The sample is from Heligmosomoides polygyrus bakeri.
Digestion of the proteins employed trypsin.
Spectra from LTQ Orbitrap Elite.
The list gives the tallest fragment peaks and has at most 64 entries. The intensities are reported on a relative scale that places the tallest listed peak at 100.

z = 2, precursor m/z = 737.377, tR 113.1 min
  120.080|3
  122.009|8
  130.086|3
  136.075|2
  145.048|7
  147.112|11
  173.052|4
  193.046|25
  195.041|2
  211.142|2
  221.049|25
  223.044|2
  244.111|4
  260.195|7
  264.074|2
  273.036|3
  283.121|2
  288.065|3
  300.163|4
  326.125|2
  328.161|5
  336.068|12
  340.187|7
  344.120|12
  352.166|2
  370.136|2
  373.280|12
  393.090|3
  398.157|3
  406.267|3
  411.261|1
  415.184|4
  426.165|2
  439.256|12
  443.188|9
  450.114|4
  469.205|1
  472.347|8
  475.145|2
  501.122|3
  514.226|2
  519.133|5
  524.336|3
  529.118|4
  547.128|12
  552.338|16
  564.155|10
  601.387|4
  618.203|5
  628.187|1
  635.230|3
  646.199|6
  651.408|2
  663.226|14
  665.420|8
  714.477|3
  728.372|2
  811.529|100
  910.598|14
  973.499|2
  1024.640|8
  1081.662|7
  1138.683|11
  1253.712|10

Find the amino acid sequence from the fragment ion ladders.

A neutral mass of 1472.739 Da follows from the precursor at m/z 737.377 with charge 2+.

Start at 19.018 (water plus a proton) and follow the y series from the C-terminus:
y1 147.112: +128.094 = K
y2 260.195: +113.083 = L/I
y3 373.280: +113.085 = L/I
y4 472.347: +99.067 = V
y5 601.387: +129.040 = E
y6 714.477: +113.090 = L/I
y7 811.529: +97.052 = P
y8 910.598: +99.069 = V
y9 1024.640: +114.042 = N
y10 1081.662: +57.022 = G
y11 1138.683: +57.021 = G
y12 1253.712: +115.029 = D
Step from the last y ion to MH+: 220.03 = perhaps A + C(+45.99) (order unknown)

b ions read from the N-terminal end; the starting point is a proton (1.007):
b ion 336.068: +335.061 = perhaps C(+45.99) + W (order unknown)
b ion 393.090: +57.022 = G
b ion 450.114: +57.024 = G
b ion 564.155: +114.041 = N
b ion 663.226: +99.071 = V

These steps get as far as (220.03 Da)DGGNVPLEVLLK, leaving the gaps open. Read L as L or I.

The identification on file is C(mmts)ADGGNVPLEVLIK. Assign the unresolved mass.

C(mmts)A accounts for the 220.03 gap (calc. 220.034).
Whole peptide: calculated 1472.737 Da, measured 1472.739.

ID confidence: very high, 99%
Assigned peaks:
- 811.529: y7
- 193.046: a2
- 552.338: PLEVL internal
- 910.598: y8
- 663.226: b7
- 373.280: y3
- 439.256: VPLE internal
- 344.120: DGGN internal
- 336.068: b3
- 547.128: b6-17
- 147.112: y1
- 1138.683: y11
- 1253.712: y12
- 564.155: b6
- 472.347: y4
- 665.420: PLEVLI internal
- 1024.640: y9
- 122.009: a1
- 340.187: PLE internal
- 260.195: y2
- 1081.662: y10
- 646.199: b7-17
- 328.161: GGNV internal
- 601.387: y5
- 450.114: b5
- 130.086: y1-17
- 406.267: y7(2+)
- 635.230: a7
- 393.090: b4
- 714.477: y6
- 728.372: precursor-18(2+)